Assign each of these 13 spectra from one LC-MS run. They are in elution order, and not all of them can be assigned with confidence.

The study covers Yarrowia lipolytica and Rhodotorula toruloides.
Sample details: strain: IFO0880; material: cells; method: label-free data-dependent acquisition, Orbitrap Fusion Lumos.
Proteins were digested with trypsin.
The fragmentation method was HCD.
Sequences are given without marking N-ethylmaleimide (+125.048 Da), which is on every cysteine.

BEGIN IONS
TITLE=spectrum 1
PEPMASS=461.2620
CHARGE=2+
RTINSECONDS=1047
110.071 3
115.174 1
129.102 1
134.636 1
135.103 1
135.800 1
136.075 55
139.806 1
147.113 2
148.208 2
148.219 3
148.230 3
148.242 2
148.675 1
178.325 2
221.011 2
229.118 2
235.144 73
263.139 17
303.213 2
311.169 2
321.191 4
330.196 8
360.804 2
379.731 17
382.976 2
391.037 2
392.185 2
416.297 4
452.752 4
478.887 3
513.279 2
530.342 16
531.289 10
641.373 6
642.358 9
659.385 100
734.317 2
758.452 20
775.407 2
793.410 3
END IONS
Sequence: YVENLRK
Confidence in the match: good, 95%
Close rivals: -
Monoisotopic mass: 920.5080 Da
Precursor neutral mass: 920.509 Da
Residues the ladder does not order: none
Labelled peaks:
y(1)-18	129.102
immonium Y	136.075
y(1)	147.113
internal-VE	229.118
a(2)	235.144
b(2)	263.139
y(2)	303.213
y(5)-18^2	321.191
y(5)^2	330.196
y(6)^2	379.731
b(3)	392.185
y(3)	416.297
p-17^2	452.752
internal-ENLR	513.279
y(4)	530.342
y(5)-18	641.373
y(5)-17	642.358
y(5)	659.385
y(6)	758.452
b(6)	775.407

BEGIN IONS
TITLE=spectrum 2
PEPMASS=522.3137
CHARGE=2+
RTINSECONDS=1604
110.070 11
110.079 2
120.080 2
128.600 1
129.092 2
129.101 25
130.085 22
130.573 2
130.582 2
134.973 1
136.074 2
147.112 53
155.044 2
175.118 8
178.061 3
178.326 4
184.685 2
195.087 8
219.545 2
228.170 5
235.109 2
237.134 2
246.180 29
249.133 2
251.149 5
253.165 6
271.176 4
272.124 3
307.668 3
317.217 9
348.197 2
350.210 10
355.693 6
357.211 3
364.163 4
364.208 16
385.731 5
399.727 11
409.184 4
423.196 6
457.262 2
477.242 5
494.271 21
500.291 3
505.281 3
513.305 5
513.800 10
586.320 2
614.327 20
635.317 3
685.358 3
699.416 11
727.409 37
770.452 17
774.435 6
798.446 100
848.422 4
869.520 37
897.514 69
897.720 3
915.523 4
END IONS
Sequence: LRTENLAVK
Confidence in the match: good, 90%
Close rivals: -
Monoisotopic mass: 1042.6135 Da
Precursor neutral mass: 1042.613 Da
Residues the ladder does not order: L1-R2, T3-N5
Labelled peaks:
y(1)-18	129.101
y(1)-17	130.085
y(1)	147.112
y(2)-18	228.170
y(2)	246.180
b(2)-17	253.165
b(5)^2	307.668
y(3)	317.217
b(6)-17^2	355.693
b(6)^2	364.208
b(7)^2	399.727
y(8)-17^2	457.262
p-18^2	513.305
p-17^2	513.800
b(5)	614.327
a(6)	699.416
b(6)	727.409
a(7)	770.452
y(7)	774.435
b(7)	798.446
a(8)	869.520
b(8)	897.514

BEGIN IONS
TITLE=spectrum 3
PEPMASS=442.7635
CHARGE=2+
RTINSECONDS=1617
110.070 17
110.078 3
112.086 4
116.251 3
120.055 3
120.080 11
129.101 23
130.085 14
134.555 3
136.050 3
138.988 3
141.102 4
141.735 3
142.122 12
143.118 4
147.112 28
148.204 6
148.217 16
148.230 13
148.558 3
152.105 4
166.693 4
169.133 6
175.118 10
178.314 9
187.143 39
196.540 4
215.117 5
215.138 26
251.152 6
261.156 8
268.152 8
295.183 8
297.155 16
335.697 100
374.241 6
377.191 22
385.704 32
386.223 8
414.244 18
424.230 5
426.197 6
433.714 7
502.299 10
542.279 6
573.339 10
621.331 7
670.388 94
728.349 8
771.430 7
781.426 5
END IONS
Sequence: ITPAQLNK
Confidence in the match: firm, 99%
Close rivals: -
Monoisotopic mass: 883.5127 Da
Precursor neutral mass: 883.512 Da
Residues the ladder does not order: none
Labelled peaks:
y(1)-18	129.101
y(1)-17	130.085
y(1)	147.112
a(2)	187.143
b(2)	215.138
y(2)	261.156
internal-PAQ	297.155
y(6)^2	335.697
y(3)	374.241
y(7)^2	386.223
y(4)	502.299
y(5)	573.339
y(6)	670.388
y(7)	771.430

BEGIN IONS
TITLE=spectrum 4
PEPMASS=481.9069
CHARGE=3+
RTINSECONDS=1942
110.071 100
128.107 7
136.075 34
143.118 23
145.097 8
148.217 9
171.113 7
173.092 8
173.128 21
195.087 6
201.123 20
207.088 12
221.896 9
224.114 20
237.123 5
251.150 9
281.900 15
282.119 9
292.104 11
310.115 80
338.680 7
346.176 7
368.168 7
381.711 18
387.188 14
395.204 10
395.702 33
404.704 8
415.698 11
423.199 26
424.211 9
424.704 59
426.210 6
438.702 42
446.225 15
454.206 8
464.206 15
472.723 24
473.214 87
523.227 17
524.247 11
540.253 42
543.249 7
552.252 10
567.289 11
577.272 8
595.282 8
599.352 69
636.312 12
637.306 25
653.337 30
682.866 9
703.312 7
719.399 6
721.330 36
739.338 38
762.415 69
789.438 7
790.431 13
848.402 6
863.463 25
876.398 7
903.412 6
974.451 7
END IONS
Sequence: GLGIEADDDTGRPK
Confidence in the match: tentative, 50%
Close rivals: -
Precursor neutral mass: 1442.699 Da
Labelled peaks:
a(2)	143.118
b(2)	171.113
y(10)-18^2	543.249
y(10)^2	552.252
y(12)^2	637.306
y(8)	903.412
y(9)	974.451

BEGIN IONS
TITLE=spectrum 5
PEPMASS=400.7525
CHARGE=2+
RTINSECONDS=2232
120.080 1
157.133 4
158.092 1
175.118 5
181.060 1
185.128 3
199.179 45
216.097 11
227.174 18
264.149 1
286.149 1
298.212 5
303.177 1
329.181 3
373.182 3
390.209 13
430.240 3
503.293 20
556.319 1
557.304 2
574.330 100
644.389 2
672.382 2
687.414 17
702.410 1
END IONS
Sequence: LLALSQR
Confidence in the match: tentative, 40%
Close rivals: ILALSQR (tentative, 40%); LLAISQR (speculative, 10%)
Precursor neutral mass: 799.490 Da
Labelled peaks for the first candidate:
internal-LA-28	157.133
y(1)-17	158.092
y(1)	175.118
internal-LA	185.128
a(2)	199.179
internal-SQ	216.097
b(2)	227.174
y(2)-17	286.149
b(3)	298.212
y(2)	303.177
internal-LSQ	329.181
y(3)-17	373.182
y(3)	390.209
y(4)	503.293
y(5)-18	556.319
y(5)-17	557.304
y(5)	574.330
y(6)	687.414

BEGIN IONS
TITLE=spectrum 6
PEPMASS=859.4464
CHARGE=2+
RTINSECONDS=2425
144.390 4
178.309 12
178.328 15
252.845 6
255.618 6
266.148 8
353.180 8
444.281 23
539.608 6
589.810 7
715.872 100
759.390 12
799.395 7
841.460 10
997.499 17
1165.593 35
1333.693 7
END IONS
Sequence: SISPPAPAPTPTPNSQR
Confidence in the match: good, 90%
Close rivals: -
Monoisotopic mass: 1716.8795 Da
Precursor neutral mass: 1716.878 Da
Residues the ladder does not order: S1-I2, P5-A6, P7-A8, P9-T10, P11-R17
Labelled peaks:
internal-PPA	266.148
internal-SPPA	353.180
y(14)^2	715.872
y(15)^2	759.390
y(7)	799.395
y(9)	997.499
y(11)	1165.593
y(13)	1333.693

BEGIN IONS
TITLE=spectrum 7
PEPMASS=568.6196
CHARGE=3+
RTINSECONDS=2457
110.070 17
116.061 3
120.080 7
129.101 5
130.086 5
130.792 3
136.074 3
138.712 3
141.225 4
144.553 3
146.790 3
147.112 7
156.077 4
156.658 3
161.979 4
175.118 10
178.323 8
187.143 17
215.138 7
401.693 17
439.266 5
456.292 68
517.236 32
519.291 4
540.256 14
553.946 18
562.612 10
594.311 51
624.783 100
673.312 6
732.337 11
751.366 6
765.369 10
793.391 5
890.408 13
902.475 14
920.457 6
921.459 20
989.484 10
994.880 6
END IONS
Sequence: TSGRDERPSFDPLAR
Confidence in the match: good, 90%
Close rivals: -
Monoisotopic mass: 1702.8387 Da
Precursor neutral mass: 1702.837 Da
Residues the ladder does not order: T1-D5, E6-R7, P8-D11, L13-A14
Labelled peaks:
immonium F	120.080
y(1)	175.118
b(7)^2	401.693
y(4)-17	439.266
y(4)	456.292
b(5)	517.236
p-18^3	562.612
y(10)^2	594.311
b(11)^2	624.783
b(12)^2	673.312
b(14)^2	765.369
y(14)-17^2	793.391
y(8)	902.475

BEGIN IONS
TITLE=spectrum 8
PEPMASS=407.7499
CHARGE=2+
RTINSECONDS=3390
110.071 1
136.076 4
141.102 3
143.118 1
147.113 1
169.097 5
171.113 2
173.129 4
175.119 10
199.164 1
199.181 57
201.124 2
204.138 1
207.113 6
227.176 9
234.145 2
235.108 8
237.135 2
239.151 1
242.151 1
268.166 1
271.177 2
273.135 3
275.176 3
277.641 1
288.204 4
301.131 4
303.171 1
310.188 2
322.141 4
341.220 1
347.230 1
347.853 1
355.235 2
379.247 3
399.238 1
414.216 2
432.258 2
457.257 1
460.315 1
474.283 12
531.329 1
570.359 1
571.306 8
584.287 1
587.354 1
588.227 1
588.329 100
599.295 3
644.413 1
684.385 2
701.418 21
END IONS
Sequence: none found
Precursor neutral mass: 813.485 Da

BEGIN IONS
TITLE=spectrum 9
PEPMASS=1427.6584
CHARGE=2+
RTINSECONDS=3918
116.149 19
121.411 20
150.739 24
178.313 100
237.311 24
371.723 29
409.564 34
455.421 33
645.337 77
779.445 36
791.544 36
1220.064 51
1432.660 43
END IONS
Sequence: ETGQPAQESFIAYVQTSEDQPGSTQR
Confidence in the match: tentative, 60%
Close rivals: -
Precursor neutral mass: 2853.302 Da
Labelled peaks:
y(6)	645.337
y(22)^2	1220.064
y(13)	1432.660

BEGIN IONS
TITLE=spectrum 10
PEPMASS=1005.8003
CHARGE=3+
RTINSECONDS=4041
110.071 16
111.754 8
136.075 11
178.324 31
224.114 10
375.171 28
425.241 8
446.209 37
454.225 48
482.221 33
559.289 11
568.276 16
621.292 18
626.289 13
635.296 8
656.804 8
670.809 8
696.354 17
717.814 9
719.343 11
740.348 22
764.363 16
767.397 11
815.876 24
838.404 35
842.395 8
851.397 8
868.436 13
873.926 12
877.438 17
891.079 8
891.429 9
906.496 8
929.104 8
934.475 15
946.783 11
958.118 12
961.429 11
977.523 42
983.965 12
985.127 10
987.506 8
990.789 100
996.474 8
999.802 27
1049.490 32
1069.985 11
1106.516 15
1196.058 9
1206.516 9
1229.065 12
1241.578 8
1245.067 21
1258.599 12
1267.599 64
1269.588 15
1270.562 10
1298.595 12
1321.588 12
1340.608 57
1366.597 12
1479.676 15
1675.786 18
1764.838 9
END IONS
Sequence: unknown
Precursor neutral mass: 3014.379 Da

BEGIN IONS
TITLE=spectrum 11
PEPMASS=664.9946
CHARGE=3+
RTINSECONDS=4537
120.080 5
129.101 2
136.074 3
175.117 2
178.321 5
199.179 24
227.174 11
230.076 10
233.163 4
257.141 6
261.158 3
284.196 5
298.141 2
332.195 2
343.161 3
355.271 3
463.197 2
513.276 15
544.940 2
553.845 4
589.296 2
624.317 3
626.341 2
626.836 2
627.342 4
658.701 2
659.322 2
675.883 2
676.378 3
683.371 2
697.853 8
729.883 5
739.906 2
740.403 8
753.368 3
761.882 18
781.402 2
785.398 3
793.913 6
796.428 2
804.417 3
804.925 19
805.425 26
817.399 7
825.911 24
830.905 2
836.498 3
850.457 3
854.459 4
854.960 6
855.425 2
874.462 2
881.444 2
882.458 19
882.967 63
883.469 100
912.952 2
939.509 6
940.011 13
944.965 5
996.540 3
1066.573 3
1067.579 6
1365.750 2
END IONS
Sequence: DNIQQFLQWM(+15.99)DLNRR
Confidence in the match: good, 90%
Close rivals: -
Monoisotopic mass: 1991.9636 Da
Precursor neutral mass: 1991.962 Da
Residues the ladder does not order: D1-N2, L7-R14
Labelled peaks:
immonium F	120.080
y(1)	175.117
b(2)	230.076
b(3)	343.161
y(9)^2	624.317
p-17^3	659.322
y(10)^2	697.853
y(11)-64^2	729.883
y(11)-17^2	753.368
y(11)^2	761.882
y(12)-64^2	793.913
y(12)-17^2	817.399
y(12)^2	825.911
y(13)-64^2	850.457
y(13)^2	882.458

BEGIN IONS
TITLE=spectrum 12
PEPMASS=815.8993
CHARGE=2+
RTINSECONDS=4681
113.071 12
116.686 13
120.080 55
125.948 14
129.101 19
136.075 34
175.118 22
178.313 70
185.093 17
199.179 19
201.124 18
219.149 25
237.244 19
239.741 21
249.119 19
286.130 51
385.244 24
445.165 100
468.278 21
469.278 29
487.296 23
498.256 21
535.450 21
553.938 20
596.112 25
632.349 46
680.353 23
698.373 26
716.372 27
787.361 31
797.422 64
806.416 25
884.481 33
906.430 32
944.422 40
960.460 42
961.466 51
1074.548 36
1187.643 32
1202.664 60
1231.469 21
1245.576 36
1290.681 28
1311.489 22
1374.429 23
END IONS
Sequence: no peptide assigned
Precursor neutral mass: 1629.784 Da

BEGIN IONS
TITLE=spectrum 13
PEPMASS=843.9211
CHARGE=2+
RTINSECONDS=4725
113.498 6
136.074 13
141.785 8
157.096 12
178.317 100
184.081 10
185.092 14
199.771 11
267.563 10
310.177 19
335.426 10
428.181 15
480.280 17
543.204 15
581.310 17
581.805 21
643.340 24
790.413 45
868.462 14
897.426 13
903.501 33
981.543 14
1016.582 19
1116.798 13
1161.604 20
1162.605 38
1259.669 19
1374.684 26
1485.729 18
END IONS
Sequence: no reliable match
Precursor neutral mass: 1685.828 Da